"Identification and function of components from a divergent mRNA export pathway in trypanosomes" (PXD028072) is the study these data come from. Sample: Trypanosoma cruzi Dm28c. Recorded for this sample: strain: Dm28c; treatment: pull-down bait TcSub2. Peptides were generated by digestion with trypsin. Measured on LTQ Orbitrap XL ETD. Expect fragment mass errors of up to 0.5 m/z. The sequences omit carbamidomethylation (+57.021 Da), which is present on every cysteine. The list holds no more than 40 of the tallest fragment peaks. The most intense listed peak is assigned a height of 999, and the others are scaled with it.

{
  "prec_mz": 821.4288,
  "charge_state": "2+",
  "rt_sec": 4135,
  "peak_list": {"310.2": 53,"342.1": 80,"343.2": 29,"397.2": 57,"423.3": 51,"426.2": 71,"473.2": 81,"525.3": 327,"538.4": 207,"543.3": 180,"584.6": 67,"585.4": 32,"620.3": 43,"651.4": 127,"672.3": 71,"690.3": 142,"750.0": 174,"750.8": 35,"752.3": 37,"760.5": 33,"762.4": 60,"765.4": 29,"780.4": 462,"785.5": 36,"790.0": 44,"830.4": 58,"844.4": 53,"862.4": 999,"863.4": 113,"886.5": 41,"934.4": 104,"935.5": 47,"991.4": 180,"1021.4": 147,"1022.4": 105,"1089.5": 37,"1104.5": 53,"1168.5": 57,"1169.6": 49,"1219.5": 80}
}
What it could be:
  [Delta:H(2)C(2)]-AVLIDLEPGTMDSVR (good, 90%)
Intensity explained: 59%
Backbone bonds with an ion: 7 of 14
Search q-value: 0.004
Measured neutral mass: 1640.843 Da
Residues whose order the peaks leave open: A1-L3, T10-R15
Labelled peaks:
862.4 → y8
780.4 → b7
538.4 → b5
991.4 → y9
690.3 → y6-H2O
651.4 → b6
863.4 → y8 isotope
934.4 → b9
1219.5 → y11
762.4 → b7-H2O
844.4 → y8-H2O
1104.5 → y10
310.2 → b3
423.3 → b4
935.5 → b9 isotope
765.4 → y7